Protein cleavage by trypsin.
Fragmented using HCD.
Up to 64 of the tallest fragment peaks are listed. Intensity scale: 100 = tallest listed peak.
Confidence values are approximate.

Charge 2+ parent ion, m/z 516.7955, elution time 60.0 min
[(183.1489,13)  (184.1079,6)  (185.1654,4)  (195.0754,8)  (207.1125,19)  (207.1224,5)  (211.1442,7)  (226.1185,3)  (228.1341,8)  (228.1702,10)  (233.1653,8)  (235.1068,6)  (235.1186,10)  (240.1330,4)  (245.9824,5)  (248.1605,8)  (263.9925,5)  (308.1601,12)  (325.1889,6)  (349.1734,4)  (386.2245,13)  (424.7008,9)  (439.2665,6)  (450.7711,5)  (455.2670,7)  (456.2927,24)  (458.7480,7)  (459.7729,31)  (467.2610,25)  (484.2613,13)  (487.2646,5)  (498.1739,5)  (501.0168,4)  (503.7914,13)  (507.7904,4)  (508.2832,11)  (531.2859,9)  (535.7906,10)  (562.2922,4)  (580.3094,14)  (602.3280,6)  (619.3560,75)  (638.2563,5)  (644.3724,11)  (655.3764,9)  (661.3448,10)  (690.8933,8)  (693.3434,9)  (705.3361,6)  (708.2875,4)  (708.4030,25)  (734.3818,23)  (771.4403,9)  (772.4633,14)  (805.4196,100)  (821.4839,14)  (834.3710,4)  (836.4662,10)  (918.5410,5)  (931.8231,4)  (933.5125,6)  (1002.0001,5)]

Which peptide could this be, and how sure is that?
1. VKADYPLAR | 99%

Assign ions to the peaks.
805.4196 is y7; 619.3560 is y5; 467.2610 is y8++; 456.2927 is y4; 734.3818 is y6; 508.2832 is parent-NH3++; 228.1702 is b2; 211.1442 is b2-NH3; 458.7480 is y8-NH3++; 439.2665 is y4-NH3; 602.3280 is y5-NH3; 933.5125 is y8; 507.7904 is parent-H2O++

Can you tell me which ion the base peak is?
The signal at m/z 805.4196 is annotated y7: the last 7 residues (ADYPLAR), charge 1+.

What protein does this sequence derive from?
Peptide deformylase (def, Q8KCG7), residues 170 to 178.